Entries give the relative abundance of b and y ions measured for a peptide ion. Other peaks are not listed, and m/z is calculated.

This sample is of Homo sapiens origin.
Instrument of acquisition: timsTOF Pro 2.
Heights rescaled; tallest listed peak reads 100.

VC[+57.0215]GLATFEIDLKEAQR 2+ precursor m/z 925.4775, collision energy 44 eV
- 374.215	100 <y3>
- 859.463	32 <y7>
- 972.547	58 <y8>
- 1101.590	26 <y9>
- 1420.743	100 <y12>

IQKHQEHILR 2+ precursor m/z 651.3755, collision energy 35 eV
- 242.150	46 <b2>
- 370.245	65 <b3>
- 401.287	68 <y3>
- 507.304	100 <b4>
- 538.346	72 <y4>
- 635.362	39 <b5>
- 667.389	19 <y5>
- 795.447	82 <y6>
- 932.506	40 <y7>
- 1060.601	61 <y8>
- 1188.660	21 <y9>

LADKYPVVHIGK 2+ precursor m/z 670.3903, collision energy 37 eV
- 300.155	64 <b3>
- 317.218	71 <y3>
- 428.250	85 <b4>
- 454.277	41 <y4>
- 553.346	51 <y5>
- 591.314	43 <b5>
- 652.414	44 <y6>
- 749.467	100 <y7>
- 787.435	35 <b7>
- 886.503	26 <b8>
- 912.530	32 <y8>
- 1023.562	38 <b9>
- 1040.625	10 <y9>
- 1136.646	22 <b10>
- 1155.652	43 <y10>

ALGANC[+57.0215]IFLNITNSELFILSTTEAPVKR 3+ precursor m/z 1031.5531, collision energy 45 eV
- 242.150	31 <b3>
- 427.230	12 <b5>
- 494.775	29 <y9(2+)>
- 499.335	37 <y4>
- 551.317	67 <y10(2+)>
- 570.372	100 <y5>
- 587.261	37 <b6>
- 699.415	28 <y6>
- 700.345	29 <b7>
- 737.935	60 <y13(2+)>
- 847.413	52 <b8>
- 901.510	24 <y8>
- 953.518	64 <y17(2+)>
- 960.497	57 <b9>
- 988.542	78 <y9>
- 1067.081	25 <y19(2+)>
- 1101.626	17 <y10>
- 1197.157	54 <y21(2+)>
- 1214.710	58 <y11>
- 1253.699	35 <y22(2+)>
- 1390.736	43 <y24(2+)>
- 1402.715	42 <b13>

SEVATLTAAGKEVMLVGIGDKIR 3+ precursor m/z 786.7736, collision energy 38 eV
- 217.082	23 <b2>
- 316.150	88 <b3>
- 379.730	48 <y7(2+)>
- 387.187	25 <b4>
- 416.298	42 <y3>
- 429.264	48 <y8(2+)>
- 485.806	73 <y9(2+)>
- 488.235	52 <b5>
- 515.282	39 <b11(2+)>
- 531.325	14 <y4>
- 551.326	16 <y10(2+)>
- 579.804	36 <b12(2+)>
- 588.346	29 <y5>
- 601.319	16 <b6>
- 629.338	22 <b13(2+)>
- 694.858	8 <b14(2+)>
- 701.430	37 <y6>
- 702.367	7 <b7>
- 729.429	30 <y13(2+)>
- 757.940	42 <y14(2+)>
- 758.452	100 <y7>
- 773.404	13 <b8>
- 793.458	43 <y15(2+)>
- 828.977	22 <y16(2+)>
- 844.441	15 <b9>
- 857.520	44 <y8>
- 879.501	59 <y17(2+)>
- 901.463	15 <b10>
- 936.043	16 <y18(2+)>
- 970.604	18 <y9>
- 986.567	28 <y19(2+)>
- 1022.085	33 <y20(2+)>
- 1071.619	44 <y21(2+)>
- 1092.601	24 <b22(2+)>
- 1101.645	8 <y10>
- 1158.600	18 <b12>
- 1200.713	7 <y11>
- 1257.668	25 <b13>
- 1329.756	8 <y12>
- 1388.709	33 <b14>
- 1657.883	28 <b17>

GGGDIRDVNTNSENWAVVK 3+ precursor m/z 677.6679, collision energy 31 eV
- 246.181	73 <y2>
- 345.250	76 <y3>
- 416.287	88 <y4>
- 423.229	29 <y7(2+)>
- 671.311	54 <b7>
- 716.409	51 <y6>
- 816.410	13 <y14(2+)>
- 845.452	41 <y7>
- 884.422	100 <b9>
- 932.484	13 <y8>
- 985.470	13 <b10>
- 1099.513	69 <b11>
- 1147.574	47 <y10>